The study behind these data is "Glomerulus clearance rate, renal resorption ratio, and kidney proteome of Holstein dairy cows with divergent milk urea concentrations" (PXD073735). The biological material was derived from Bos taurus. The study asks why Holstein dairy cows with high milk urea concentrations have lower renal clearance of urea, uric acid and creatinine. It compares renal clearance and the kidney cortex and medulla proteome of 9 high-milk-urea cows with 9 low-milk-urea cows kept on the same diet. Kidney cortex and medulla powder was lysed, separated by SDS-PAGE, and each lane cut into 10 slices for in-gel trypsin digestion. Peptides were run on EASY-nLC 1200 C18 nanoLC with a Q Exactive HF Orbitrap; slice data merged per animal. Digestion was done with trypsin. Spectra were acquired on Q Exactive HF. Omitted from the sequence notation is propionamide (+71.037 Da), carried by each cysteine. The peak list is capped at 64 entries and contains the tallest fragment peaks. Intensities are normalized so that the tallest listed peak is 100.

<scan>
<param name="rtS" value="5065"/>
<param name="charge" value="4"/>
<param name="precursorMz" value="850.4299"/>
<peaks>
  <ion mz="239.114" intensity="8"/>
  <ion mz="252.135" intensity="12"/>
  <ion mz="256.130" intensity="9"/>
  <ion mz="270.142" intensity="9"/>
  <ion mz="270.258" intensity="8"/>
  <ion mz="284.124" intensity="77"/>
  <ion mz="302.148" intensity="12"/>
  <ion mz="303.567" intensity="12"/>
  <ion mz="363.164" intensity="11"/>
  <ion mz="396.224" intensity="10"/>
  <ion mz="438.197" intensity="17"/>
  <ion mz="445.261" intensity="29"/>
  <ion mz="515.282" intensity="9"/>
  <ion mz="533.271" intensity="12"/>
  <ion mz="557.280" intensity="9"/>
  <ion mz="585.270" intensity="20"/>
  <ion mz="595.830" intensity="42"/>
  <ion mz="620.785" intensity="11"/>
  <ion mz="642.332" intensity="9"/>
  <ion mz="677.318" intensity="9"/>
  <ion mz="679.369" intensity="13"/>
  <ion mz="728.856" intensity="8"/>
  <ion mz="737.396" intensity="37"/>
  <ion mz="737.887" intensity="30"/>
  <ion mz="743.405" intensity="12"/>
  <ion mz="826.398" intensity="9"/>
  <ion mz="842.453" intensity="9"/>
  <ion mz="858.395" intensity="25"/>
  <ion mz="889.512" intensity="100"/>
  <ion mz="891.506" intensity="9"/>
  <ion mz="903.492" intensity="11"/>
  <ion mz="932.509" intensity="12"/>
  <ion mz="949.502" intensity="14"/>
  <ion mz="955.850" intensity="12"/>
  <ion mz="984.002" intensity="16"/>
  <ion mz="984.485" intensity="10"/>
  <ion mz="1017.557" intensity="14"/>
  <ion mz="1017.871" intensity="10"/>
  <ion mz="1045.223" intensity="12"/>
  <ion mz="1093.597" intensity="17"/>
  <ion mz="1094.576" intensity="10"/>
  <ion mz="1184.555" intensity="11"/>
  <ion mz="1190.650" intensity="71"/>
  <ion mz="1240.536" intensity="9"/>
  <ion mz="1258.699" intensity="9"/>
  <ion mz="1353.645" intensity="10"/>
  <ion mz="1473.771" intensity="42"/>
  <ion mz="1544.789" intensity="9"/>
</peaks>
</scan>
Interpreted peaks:
679.37 y6
889.51 y8 +PL
445.26 y8^2+
1093.60 y10 +GF
1190.65 y11 +P
595.83 y11^2+
1473.77 y14 +PGE
737.40 y14^2+
842.45 y16^2+ +PI
1240.54 b11
620.79 b11^2+
1353.65 b12 +I
677.32 b12^2+
858.40 b15^2+ +TNF
284.12 internal-PGE
302.15 internal-PGF
363.16 internal-TNF
396.22 internal-PLNA
438.20 internal-PGEPG
Sequence: SQGEKEM(ox)YTLGITNFPIPGEPGFPLNAIYAK (confidence 90%)
Cleavages seen: 8 of 30
From protein: Actin-related protein 2/3 complex subunit 3 (ARPC3, Q3T035)
Precursor neutral mass: 3397.690 Da
Stretches of unproven order: S1-G11, T13-F15, P16-I17, P18-E20, G22-F23, P24-L25, N26-K31